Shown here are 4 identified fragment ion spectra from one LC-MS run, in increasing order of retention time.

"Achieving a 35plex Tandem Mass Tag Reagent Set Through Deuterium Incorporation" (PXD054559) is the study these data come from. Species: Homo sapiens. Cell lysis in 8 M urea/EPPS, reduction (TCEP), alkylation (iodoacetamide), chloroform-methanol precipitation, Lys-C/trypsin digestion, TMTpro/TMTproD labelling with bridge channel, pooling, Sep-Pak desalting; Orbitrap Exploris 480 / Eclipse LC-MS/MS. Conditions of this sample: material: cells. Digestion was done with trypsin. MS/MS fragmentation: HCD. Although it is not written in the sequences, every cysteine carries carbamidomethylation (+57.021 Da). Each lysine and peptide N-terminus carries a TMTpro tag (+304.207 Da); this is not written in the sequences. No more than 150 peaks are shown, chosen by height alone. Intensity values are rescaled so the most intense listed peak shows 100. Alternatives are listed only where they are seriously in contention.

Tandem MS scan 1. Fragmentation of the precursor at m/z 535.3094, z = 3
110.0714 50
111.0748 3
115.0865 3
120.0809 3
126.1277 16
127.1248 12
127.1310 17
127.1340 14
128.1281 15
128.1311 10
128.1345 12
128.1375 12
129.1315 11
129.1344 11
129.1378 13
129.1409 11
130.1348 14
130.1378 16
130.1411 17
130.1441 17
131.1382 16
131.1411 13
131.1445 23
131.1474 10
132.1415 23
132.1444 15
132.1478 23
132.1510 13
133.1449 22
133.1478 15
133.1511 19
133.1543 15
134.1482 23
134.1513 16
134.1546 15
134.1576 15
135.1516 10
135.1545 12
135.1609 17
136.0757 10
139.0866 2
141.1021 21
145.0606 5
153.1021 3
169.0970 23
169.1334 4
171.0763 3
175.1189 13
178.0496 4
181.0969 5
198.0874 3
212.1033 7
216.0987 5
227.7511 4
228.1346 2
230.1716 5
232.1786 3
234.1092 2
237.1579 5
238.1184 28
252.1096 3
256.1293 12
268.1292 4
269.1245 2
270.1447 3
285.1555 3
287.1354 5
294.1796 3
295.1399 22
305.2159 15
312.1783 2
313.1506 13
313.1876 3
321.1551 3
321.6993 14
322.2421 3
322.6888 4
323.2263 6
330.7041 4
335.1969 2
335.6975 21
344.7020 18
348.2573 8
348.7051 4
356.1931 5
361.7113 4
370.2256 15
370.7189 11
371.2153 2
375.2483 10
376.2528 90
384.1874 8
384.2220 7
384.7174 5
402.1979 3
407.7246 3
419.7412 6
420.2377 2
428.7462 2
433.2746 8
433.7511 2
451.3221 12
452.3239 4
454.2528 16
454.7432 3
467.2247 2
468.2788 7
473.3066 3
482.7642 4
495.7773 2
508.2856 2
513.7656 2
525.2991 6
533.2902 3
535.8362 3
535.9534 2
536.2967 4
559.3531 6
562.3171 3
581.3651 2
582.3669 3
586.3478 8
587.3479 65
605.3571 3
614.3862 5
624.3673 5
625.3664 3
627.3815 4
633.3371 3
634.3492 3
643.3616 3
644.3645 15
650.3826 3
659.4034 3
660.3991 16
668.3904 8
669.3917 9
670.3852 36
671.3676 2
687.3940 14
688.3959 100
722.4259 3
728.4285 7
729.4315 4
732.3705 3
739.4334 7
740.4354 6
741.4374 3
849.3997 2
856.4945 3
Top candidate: YLSAHNYK
Match confidence: probable
Mods: only the fixed ones | Elemental formula: C62[13C]14H116N14[15N]4O19 | Share of listed intensity explained: 44% | Precursor neutral mass: 1602.906 Da
Explained peaks:
110.0714: immonium H
111.0748: immonium H isotope
126.1277: reporter ion
127.1248: reporter ion
127.1310: reporter ion
127.1340: reporter ion
128.1281: reporter ion
128.1311: reporter ion
128.1345: reporter ion
128.1375: reporter ion
129.1315: reporter ion
129.1344: reporter ion
129.1378: reporter ion
129.1409: reporter ion
130.1348: reporter ion
130.1378: reporter ion
130.1411: reporter ion
130.1441: reporter ion
131.1382: reporter ion
131.1411: reporter ion
131.1445: reporter ion
131.1474: reporter ion
132.1415: reporter ion
132.1444: reporter ion
132.1478: reporter ion
132.1510: reporter ion
133.1449: reporter ion
133.1478: reporter ion
133.1511: reporter ion
133.1543: reporter ion
134.1482: reporter ion
134.1513: reporter ion
134.1546: reporter ion
134.1576: reporter ion
135.1516: reporter ion
135.1545: reporter ion
135.1609: reporter ion
136.0757: immonium Y
305.2159: cleaved tag
451.3221: y1
452.3239: y1 isotope
468.2788: b1
581.3651: b2
614.3862: y2
650.3826: b3-H2O
668.3904: b3
728.4285: y3
729.4315: y3 isotope
739.4334: b4
740.4354: b4 isotope
741.4374: b4 2nd isotope

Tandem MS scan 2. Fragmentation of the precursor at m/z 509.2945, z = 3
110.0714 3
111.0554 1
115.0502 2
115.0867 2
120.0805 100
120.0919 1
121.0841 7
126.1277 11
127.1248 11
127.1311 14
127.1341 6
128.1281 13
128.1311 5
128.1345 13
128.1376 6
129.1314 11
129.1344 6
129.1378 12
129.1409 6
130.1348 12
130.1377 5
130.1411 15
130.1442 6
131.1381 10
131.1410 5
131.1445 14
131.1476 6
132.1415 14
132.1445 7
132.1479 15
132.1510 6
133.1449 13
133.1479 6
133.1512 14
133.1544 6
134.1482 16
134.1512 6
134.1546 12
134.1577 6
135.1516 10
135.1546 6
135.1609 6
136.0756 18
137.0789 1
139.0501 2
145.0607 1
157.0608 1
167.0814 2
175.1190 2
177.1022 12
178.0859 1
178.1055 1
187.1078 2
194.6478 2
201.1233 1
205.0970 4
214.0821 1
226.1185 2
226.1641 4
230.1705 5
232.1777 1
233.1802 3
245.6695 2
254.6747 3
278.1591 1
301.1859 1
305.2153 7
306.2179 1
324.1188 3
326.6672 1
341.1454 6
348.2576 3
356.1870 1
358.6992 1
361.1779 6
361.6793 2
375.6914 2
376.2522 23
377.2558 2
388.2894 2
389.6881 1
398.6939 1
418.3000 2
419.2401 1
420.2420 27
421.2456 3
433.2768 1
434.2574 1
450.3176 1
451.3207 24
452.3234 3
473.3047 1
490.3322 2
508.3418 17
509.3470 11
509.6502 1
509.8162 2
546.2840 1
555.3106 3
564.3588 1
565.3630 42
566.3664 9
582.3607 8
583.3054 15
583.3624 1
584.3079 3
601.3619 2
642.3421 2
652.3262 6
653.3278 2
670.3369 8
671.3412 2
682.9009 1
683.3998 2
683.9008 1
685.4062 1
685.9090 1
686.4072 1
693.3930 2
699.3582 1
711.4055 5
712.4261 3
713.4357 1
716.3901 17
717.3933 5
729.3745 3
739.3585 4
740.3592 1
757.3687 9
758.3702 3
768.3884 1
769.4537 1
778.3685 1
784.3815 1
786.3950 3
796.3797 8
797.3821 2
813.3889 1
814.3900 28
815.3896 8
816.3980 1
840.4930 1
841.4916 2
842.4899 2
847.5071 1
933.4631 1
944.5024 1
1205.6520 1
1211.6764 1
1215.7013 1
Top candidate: APQDVEMK
Match confidence: probable
Mods: only the fixed ones | Elemental formula: C54[13C]14H114N12[15N]4O20S | Share of listed intensity explained: 49% | Precursor neutral mass: 1524.862 Da
Explained peaks:
126.1277: reporter ion
127.1248: reporter ion
127.1311: reporter ion
127.1341: reporter ion
128.1281: reporter ion
128.1311: reporter ion
128.1345: reporter ion
128.1376: reporter ion
129.1314: reporter ion
129.1344: reporter ion
129.1378: reporter ion
129.1409: reporter ion
130.1348: reporter ion
130.1377: reporter ion
130.1411: reporter ion
130.1442: reporter ion
131.1381: reporter ion
131.1410: reporter ion
131.1445: reporter ion
131.1476: reporter ion
132.1415: reporter ion
132.1445: reporter ion
132.1479: reporter ion
132.1510: reporter ion
133.1449: reporter ion
133.1479: reporter ion
133.1512: reporter ion
133.1544: reporter ion
134.1482: reporter ion
134.1512: reporter ion
134.1546: reporter ion
134.1577: reporter ion
135.1516: reporter ion
135.1546: reporter ion
135.1609: reporter ion
226.1641: y1 2+
305.2153: cleaved tag
306.2179: cleaved tag isotope
348.2576: a1
376.2522: b1
377.2558: b1 isotope
451.3207: y1
452.3234: y1 isotope
473.3047: b2
582.3607: y2
583.3624: y2 isotope
601.3619: b3
693.3930: y3-H2O
699.3582: b4-NH3
711.4055: y3
716.3901: b4
717.3933: b4 isotope
944.5024: b6

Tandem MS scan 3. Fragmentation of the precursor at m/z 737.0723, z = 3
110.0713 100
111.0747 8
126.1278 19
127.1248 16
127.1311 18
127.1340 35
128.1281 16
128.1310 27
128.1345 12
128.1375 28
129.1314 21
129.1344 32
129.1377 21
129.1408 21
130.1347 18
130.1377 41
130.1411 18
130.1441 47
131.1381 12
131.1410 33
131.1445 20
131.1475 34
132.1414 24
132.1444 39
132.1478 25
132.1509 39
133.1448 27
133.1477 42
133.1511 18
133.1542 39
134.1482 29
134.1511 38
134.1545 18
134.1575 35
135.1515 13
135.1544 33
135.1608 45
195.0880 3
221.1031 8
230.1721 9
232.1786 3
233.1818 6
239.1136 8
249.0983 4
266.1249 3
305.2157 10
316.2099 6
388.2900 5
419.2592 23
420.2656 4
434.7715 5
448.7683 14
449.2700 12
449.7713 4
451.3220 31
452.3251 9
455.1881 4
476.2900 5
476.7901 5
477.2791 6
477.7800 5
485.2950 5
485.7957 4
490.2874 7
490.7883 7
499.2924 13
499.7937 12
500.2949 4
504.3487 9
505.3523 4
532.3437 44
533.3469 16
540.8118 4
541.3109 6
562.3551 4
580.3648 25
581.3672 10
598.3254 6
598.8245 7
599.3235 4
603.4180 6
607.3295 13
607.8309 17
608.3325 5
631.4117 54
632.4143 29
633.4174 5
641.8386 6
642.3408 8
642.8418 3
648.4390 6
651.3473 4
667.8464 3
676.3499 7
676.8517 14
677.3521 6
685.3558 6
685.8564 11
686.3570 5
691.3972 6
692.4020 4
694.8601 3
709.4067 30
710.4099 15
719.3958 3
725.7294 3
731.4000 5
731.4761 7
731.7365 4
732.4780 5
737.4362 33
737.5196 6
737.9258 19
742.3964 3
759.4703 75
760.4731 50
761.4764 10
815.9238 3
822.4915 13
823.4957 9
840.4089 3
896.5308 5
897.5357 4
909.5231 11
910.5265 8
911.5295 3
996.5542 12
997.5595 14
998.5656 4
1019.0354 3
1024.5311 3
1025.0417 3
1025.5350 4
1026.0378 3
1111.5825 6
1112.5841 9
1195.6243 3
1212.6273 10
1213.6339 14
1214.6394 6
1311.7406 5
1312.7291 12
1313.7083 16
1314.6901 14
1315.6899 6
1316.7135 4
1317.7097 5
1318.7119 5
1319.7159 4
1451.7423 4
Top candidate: NIVQHTTDSSLEEK
Match confidence: secure
Mods: only the fixed ones | Elemental formula: C82[13C]14H159N21[15N]4O33 | Share of listed intensity explained: 86% | Precursor neutral mass: 2208.195 Da
Explained peaks:
110.0713: immonium H
111.0747: immonium H isotope
126.1278: reporter ion
127.1248: reporter ion
127.1311: reporter ion
127.1340: reporter ion
128.1281: reporter ion
128.1310: reporter ion
128.1345: reporter ion
128.1375: reporter ion
129.1314: reporter ion
129.1344: reporter ion
129.1377: reporter ion
129.1408: reporter ion
130.1347: reporter ion
130.1377: reporter ion
130.1411: reporter ion
130.1441: reporter ion
131.1381: reporter ion
131.1410: reporter ion
131.1445: reporter ion
131.1475: reporter ion
132.1414: reporter ion
132.1444: reporter ion
132.1478: reporter ion
132.1509: reporter ion
133.1448: reporter ion
133.1477: reporter ion
133.1511: reporter ion
133.1542: reporter ion
134.1482: reporter ion
134.1511: reporter ion
134.1545: reporter ion
134.1575: reporter ion
135.1515: reporter ion
135.1544: reporter ion
135.1608: reporter ion
221.1031: int(HT-H2O)
239.1136: int(HT)
266.1249: int(QH)
305.2157: cleaved tag
419.2592: b1
420.2656: b1 isotope
448.7683: b5 2+
449.2700: b5 2+ isotope
449.7713: b5 2+ 2nd isotope
451.3220: y1
452.3251: y1 isotope
455.1881: int(HTTD)
490.2874: b6-H2O 2+
490.7883: b6-H2O 2+ isotope
499.2924: b6 2+
499.7937: b6 2+ isotope
500.2949: b6 2+ 2nd isotope
504.3487: a2
505.3523: a2 isotope
532.3437: b2
533.3469: b2 isotope
540.8118: b7-H2O 2+
541.3109: b7-H2O 2+ isotope
562.3551: y2-H2O
580.3648: y2
581.3672: y2 isotope
598.3254: b8-H2O 2+
598.8245: b8-H2O 2+ isotope
599.3235: b8-H2O 2+ 2nd isotope
603.4180: a3
607.3295: b8 2+
607.8309: b8 2+ isotope
608.3325: b8 2+ 2nd isotope
631.4117: b3
632.4143: b3 isotope
633.4174: b3 2nd isotope
641.8386: b9-H2O 2+
642.3408: b9-H2O 2+ isotope
642.8418: b9-H2O 2+ 2nd isotope
685.3558: b10-H2O 2+
691.3972: y3-H2O
692.4020: y3-H2O isotope
709.4067: y3
710.4099: y3 isotope
731.4000: prec-NH3 3+
731.4761: a4
731.7365: prec-NH3 3+ isotope
732.4780: a4 isotope
742.3964: b11-NH3 2+
759.4703: b4
760.4731: b4 isotope
761.4764: b4 2nd isotope
822.4915: y4
823.4957: y4 isotope
896.5308: b5
897.5357: b5 isotope
909.5231: y5
910.5265: y5 isotope
911.5295: y5 2nd isotope
996.5542: y6
997.5595: y6 isotope
998.5656: y6 2nd isotope
1111.5825: y7
1212.6273: y8
1213.6339: y8 isotope
1214.6394: y8 2nd isotope

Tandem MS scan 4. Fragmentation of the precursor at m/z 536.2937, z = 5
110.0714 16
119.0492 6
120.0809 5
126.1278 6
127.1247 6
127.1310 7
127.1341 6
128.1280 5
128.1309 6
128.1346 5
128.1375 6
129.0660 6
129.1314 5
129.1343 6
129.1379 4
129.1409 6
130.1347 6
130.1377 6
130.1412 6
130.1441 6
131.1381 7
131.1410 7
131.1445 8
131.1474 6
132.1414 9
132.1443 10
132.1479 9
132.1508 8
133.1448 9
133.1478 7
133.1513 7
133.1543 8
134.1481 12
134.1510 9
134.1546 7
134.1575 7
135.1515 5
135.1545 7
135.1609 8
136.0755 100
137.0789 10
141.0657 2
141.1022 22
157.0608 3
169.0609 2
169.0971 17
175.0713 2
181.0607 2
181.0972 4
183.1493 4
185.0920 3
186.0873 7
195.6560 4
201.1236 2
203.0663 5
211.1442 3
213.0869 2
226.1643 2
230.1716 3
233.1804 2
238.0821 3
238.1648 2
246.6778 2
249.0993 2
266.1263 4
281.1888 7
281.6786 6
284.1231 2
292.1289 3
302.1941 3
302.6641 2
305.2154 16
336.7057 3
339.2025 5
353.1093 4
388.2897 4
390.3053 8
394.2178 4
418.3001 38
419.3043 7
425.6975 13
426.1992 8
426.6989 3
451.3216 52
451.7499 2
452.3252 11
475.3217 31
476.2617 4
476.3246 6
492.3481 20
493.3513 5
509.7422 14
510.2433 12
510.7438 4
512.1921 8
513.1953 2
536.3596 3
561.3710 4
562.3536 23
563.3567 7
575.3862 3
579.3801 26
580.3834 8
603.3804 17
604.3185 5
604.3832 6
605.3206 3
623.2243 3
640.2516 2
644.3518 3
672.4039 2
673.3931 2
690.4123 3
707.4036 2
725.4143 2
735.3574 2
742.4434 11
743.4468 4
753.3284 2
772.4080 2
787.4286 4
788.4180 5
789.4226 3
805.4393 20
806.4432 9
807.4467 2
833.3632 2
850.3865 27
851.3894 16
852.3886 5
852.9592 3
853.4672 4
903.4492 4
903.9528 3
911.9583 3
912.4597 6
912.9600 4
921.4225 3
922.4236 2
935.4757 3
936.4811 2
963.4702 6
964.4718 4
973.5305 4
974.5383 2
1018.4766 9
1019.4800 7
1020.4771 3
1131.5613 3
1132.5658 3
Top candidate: LGQSDPAPLQHQMDIYQK
Match confidence: secure
Mods: only the fixed ones | Elemental formula: C106[13C]14H191N27[15N]4O35S | Share of listed intensity explained: 75% | Precursor neutral mass: 2676.432 Da
Explained peaks:
110.0714: immonium H
126.1278: reporter ion
127.1247: reporter ion
127.1310: reporter ion
127.1341: reporter ion
128.1280: reporter ion
128.1309: reporter ion
128.1346: reporter ion
128.1375: reporter ion
129.1314: reporter ion
129.1343: reporter ion
129.1379: reporter ion
129.1409: reporter ion
130.1347: reporter ion
130.1377: reporter ion
130.1412: reporter ion
130.1441: reporter ion
131.1381: reporter ion
131.1410: reporter ion
131.1445: reporter ion
131.1474: reporter ion
132.1414: reporter ion
132.1443: reporter ion
132.1479: reporter ion
132.1508: reporter ion
133.1448: reporter ion
133.1478: reporter ion
133.1513: reporter ion
133.1543: reporter ion
134.1481: reporter ion
134.1510: reporter ion
134.1546: reporter ion
134.1575: reporter ion
135.1515: reporter ion
135.1545: reporter ion
135.1609: reporter ion
136.0755: immonium Y
137.0789: immonium Y isotope
141.1022: int(PA-CO)
169.0971: int(PA)
175.0713: int(SD-CO)
183.1493: int(PL-CO)
185.0920: int(DP-CO)
186.0873: int(GQ)
203.0663: int(SD)
211.1442: int(PL)
213.0869: int(DP)
226.1643: y1 2+
266.1263: int(QH)
281.6786: y2-NH3 2+
284.1231: int(DPA)
292.1289: int(YQ)
305.2154: cleaved tag
339.2025: int(PLQ)
390.3053: a1
418.3001: b1
419.3043: b1 isotope
451.3216: y1
452.3252: y1 isotope
475.3217: b2
476.2617: int(PLQH)
476.3246: b2 isotope
512.1921: int(HQMD)
513.1953: int(HQMD) isotope
561.3710: y2-H2O
562.3536: y2-NH3
563.3567: y2-NH3 isotope
575.3862: a3
579.3801: y2
580.3834: y2 isotope
603.3804: b3
604.3185: int(PLQHQ)
604.3832: b3 isotope
605.3206: int(PLQHQ) isotope
644.3518: int(PAPLQH)
672.4039: b4-H2O
690.4123: b4
725.4143: y3-NH3
742.4434: y3
743.4468: y3 isotope
787.4286: b5-H2O
788.4180: b5-NH3
789.4226: b5-NH3 isotope
805.4393: b5
806.4432: b5 isotope
807.4467: b5 2nd isotope
852.9592: y11 2+
853.4672: y11 2+ isotope
903.4492: b14-NH3 2+
903.9528: b14-NH3 2+ isotope
911.9583: b14 2+
912.4597: b14 2+ isotope
912.9600: b14 2+ 2nd isotope
973.5305: b7
974.5383: b7 isotope